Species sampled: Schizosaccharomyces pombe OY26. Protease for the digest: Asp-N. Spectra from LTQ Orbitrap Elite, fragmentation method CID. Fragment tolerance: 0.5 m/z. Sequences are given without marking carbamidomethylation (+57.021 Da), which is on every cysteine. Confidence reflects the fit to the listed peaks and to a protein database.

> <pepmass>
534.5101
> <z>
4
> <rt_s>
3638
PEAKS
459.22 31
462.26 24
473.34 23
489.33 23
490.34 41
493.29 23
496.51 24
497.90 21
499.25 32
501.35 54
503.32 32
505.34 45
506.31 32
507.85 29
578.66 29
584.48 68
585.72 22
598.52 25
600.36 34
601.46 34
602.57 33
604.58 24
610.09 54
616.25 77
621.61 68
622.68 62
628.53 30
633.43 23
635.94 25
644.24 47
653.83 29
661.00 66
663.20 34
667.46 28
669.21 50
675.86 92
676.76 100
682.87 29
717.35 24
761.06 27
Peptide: DHKYASLCNELKRDDLSA
P(correct): 99%
Modifications: only the fixed ones
Elemental formula: C89H143N27O32S
Theoretical neutral mass: 2134.0113 Da
Cleavages seen: 4 of 17
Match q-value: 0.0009
From protein: Acetyl-CoA carboxylase (cut6, P78820)
Order not shown by the fragments: D1-A5, C8-E10, L11-A18
Peak assignments: 661.00 y11^2 | 610.09 b10^2 | 507.85 y13^3 | 761.06 y13^2 | 717.35 y12^2